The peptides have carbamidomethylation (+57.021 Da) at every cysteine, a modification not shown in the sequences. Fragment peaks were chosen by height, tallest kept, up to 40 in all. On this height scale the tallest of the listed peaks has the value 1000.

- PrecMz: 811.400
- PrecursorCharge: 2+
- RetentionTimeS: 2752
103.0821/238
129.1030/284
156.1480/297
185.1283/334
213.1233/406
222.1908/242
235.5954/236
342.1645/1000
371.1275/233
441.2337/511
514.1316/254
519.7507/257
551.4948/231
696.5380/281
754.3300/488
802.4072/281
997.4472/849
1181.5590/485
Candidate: (ac)-VAEVALDKGCSQFR - tentative, 40%
Measured neutral mass: 1620.785 Da
Ion assignments: 754.3300: y6, 997.4472: y8, 1181.5590: y10, 213.1233: b2, 342.1645: b3, 441.2337: b4, 185.1283: a2, 802.4072: parent-H2O++

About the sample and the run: Sample from Homo sapiens. Sample details: run type: fraction series; material: kidney cortex biopsy, pooled; fraction: gel slice 22. The digestion used trypsin. Instrument for these spectra: Q Exactive HF.